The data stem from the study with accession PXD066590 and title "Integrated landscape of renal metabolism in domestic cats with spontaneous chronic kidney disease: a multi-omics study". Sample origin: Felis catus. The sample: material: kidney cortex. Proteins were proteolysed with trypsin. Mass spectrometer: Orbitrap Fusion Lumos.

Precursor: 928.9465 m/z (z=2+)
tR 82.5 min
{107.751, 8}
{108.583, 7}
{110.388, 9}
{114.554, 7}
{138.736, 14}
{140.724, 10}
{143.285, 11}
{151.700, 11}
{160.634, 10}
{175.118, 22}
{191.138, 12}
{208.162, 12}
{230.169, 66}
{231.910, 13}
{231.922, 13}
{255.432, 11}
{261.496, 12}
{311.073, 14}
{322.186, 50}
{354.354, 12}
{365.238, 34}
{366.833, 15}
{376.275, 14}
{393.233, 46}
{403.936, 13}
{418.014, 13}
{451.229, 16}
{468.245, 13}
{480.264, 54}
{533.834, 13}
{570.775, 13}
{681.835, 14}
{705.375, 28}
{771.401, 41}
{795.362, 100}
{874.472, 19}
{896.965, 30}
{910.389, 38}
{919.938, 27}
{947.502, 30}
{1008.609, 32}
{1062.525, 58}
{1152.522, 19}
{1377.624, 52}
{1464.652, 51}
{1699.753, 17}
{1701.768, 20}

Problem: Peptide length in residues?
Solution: 14 residues long.

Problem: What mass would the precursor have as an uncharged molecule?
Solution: The m/z less the proton mass (1.00728), all multiplied by 2, is 1855.878 Da.

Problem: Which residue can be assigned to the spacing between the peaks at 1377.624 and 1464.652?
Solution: Observed 87.028, residue mass 87.032, matched to serine (S).

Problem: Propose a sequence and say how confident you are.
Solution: [+229.1629]-YSPQLEDAGSEEFR
Confidence in the match: very strong, 99%
Alternatives: n/a

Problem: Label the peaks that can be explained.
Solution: 175.12 = y1; 230.17 = tag ion; 322.19 = y2; 365.24 = a1; 393.23 = b1; 451.23 = y3; 468.25 = int. PQLE; 480.26 = b2; 705.38 = b4; 795.36 = y7; 910.39 = y8; 919.94 = p-H2O^2; 947.50 = b6; 1062.53 = b7; 1152.52 = y10; 1377.62 = y12; 1464.65 = y13

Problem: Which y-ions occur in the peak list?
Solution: y1, y2, y3, y7, y8, y10, y12 and y13.